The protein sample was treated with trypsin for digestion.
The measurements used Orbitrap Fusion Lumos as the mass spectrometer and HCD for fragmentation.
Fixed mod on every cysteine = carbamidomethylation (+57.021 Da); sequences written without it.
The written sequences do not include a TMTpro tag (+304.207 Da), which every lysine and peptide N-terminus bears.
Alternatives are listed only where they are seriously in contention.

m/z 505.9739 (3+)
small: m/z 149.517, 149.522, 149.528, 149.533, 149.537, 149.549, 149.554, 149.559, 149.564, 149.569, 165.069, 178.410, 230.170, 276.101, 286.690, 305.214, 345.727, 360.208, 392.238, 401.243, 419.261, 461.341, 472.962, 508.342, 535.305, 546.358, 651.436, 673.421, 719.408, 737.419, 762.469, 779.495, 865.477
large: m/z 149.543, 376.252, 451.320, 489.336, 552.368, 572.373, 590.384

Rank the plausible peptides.
AITM[Oxidation]QVTK, 0.99

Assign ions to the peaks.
[(276.101, "internal M[Oxidation]Q"), (305.214, "tag ion"), (376.252, "b1"), (451.320, "y1"), (461.341, "a2"), (489.336, "b2"), (552.368, "y2"), (572.373, "b3-H2O"), (590.384, "b3"), (651.436, "y3"), (673.421, "b4-CH4SO"), (719.408, "b4-H2O"), (737.419, "b4"), (762.469, "y4-NH3"), (779.495, "y4"), (865.477, "b5")]

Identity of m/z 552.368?
The m/z 552.368 peak is y2, meaning the last 2 residues (TK), charge 1+.

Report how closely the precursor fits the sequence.
With a calculated m/z of 505.9735, the error comes to +0.7 ppm.

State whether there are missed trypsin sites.
Missed cleavages: none.